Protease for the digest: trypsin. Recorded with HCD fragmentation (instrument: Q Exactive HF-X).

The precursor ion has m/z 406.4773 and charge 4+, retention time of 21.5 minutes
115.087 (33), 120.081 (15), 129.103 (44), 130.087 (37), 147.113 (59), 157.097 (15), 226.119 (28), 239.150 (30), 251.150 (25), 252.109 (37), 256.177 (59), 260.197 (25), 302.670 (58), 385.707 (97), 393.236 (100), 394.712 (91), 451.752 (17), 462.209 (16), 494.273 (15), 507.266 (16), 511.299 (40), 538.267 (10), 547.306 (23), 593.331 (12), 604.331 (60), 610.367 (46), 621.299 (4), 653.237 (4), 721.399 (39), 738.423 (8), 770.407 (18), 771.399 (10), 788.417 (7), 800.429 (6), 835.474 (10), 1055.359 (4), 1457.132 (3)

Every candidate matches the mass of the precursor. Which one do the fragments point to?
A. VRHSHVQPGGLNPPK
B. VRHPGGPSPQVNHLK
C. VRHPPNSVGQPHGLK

Answer: B
The matched b and y ions number 3 for A, 14 for B and 7 for C.

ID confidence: 99%
Fragment matches: b3 = 393.236, b8-H2O++ = 385.707, b8++ = 394.712, b6 = 604.331, b2 = 256.177, y1 = 147.113, b6++ = 302.670, y5 = 610.367, y1-H2O = 129.103, y4 = 511.299, y6-NH3 = 721.399, int NH = 252.109, y1-NH3 = 130.087, b2-NH3 = 239.150, int PQ = 226.119, y2 = 260.197, int HL = 251.150, b5 = 547.306, b8-H2O = 770.407, b10++ = 507.266, y4-NH3 = 494.273, y7 = 835.474, y6 = 738.423, b8 = 788.417